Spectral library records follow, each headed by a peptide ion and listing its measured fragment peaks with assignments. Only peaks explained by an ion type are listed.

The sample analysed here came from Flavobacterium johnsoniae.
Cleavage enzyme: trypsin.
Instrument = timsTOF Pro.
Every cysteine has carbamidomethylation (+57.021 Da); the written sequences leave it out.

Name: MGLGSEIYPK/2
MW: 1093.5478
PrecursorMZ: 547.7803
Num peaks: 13
244.166 296 y_2
274.103 73 GSE internal
407.231 167 y_3
453.747 56 y_8^2
482.256 65 y_9^2
538.779 64 precursor-18^2
557.237 89 b_6-18
649.348 136 y_5
736.385 268 y_6
793.412 999 y_7
851.399 67 b_8
906.500 164 y_8
963.507 493 y_9
Assignment confidence: 0.99